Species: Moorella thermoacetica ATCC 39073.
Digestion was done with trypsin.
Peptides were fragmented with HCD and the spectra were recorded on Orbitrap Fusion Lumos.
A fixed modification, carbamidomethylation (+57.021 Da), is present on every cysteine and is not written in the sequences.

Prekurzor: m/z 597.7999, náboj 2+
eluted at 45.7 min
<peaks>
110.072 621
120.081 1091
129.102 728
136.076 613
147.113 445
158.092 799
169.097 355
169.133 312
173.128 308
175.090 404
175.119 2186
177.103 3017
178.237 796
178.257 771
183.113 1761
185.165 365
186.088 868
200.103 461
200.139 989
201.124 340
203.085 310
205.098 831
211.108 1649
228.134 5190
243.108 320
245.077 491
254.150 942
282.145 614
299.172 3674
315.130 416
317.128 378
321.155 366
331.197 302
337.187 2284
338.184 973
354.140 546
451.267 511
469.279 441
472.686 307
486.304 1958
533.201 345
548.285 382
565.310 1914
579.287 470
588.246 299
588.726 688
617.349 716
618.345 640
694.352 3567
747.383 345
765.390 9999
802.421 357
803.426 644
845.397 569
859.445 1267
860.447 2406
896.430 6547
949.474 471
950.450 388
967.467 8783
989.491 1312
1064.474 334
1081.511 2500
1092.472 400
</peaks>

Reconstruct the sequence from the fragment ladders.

Charge 2+ and m/z 597.7999 put the neutral mass of the precursor at 1193.585 Da.

Reading the y ions from the C-terminus, with water plus a proton (19.018) as the start:
y1 175.119: +156.101 = R
y2 338.184: +163.065 = Y
y3 451.267: +113.083 = L/I
y4 565.310: +114.043 = N
y5 694.352: +129.042 = E
y6 765.390: +71.038 = A
y7 896.430: +131.040 = M
y8 967.467: +71.037 = A
y9 1081.511: +114.044 = N
Subtract the last y ion from the whole peptide (MH+): 113.08 = L/I

b ions, from the N-terminus, starting at a proton (1.007):
b2 228.134: +227.127 = tentatively A + R, or L/I + N, or Q + V, order unknown
b3 299.172: +71.038 = A

The sequence assigned to this spectrum is LNAMAENIYR, and its computed mass is 1193.586 Da. Telling L from I takes more than these masses.

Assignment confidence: 99%
Ions assigned: 765.390 y6, 967.467 y8, 896.430 y7, 228.134 b2, 299.172 b3, 694.352 y5, 1081.511 y9, 175.119 y1, 565.310 y4, 211.108 b2-NH3, 200.139 a2, 338.184 y2, 186.088 internal-NA, 158.092 y1-NH3, 282.145 b3-NH3, 136.076 Imm-Y, 451.267 y3, 315.130 internal-AEN, 175.090 internal-AM-CO, 950.450 y8-NH3, 548.285 y4-NH3, 317.128 internal-NAM, 321.155 y2-NH3, 747.383 y6-H2O, 203.085 internal-AM
Probably co-isolated: GFEGGQMPLTR, 2+, precursor 596.79. Ions: 205.098 b2, 486.304 y4, 617.349 y5, 802.421 y7, 859.445 y8